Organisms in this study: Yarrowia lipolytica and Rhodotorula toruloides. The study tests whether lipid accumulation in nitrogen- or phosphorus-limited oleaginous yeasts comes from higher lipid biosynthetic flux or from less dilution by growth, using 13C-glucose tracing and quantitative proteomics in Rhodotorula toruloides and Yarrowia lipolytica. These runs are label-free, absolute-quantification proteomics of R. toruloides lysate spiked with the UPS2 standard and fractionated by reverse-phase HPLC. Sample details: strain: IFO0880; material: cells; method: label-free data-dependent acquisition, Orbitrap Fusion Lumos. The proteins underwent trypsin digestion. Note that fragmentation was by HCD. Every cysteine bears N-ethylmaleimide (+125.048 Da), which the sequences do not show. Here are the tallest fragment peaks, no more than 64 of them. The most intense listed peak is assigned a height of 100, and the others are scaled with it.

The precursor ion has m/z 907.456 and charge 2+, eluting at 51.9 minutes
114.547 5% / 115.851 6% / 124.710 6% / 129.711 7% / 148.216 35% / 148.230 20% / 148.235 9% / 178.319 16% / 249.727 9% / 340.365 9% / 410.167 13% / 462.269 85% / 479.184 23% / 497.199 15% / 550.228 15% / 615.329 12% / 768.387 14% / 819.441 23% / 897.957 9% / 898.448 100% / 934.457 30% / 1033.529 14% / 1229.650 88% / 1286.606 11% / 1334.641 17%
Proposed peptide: QPSNSAPVVDSNGVPAFK
Est. probability: 90%
Mods: none | Chemical formula: C79H124N22O27 | Theoretical neutral mass: 1812.9006 Da | Matched intensity: 67% | Cleavages seen: 5 of 17 | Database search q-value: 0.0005 | Protein match: Hsp70 protein-domain containing protein (FGENESH: predicted gene_3.284, A0A0K3CBG2) | Protein positions: 128-145 | Organism: Rhodotorula toruloides | Residues the ladder does not order: Q1-A6, P7-V8, S11-V14, P15-K18
Matched peaks: 462.269 [y(4)+], 819.441 [y(8)+], 934.457 [y(9)+], 1033.529 [y(10)+], 1229.650 [y(12)+], 615.329 [y(12)++], 410.167 [b(4)-NH3+], 497.199 [b(5)-NH3+], 1334.641 [b(14)-H2O+], 898.448 [parent-H2O++]